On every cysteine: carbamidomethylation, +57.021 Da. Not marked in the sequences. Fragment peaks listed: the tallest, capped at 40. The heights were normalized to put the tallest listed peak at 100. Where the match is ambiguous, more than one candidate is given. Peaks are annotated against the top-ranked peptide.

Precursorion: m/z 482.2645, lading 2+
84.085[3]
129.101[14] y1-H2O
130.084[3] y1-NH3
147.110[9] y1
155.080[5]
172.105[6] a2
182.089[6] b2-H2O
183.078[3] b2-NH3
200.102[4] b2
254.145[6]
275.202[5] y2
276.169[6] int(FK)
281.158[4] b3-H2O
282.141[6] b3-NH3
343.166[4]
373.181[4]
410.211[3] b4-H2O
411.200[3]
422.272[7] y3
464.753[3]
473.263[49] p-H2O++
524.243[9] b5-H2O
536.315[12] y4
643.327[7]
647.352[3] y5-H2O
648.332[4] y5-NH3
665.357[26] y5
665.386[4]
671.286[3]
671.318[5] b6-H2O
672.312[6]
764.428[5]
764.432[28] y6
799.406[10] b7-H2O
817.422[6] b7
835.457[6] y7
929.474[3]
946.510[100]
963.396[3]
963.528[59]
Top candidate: QAVENFKK (prob. 0.99)
Chemical formula: C43H70N12O13
Theoretical neutral mass: 962.5185 Da
Mass error: -4.2 ppm
Matched intensity: 52%
Bonds covered: 7 of 7
Protein: Beta-lactamase HcpA (hcpA, O25001)
Residues: 223-230
Taxon: Helicobacter pylori

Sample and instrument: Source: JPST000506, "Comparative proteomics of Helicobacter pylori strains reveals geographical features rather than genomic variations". Sample conditions: organism: Helicobacter pylori. Enzyme used for proteolysis: trypsin.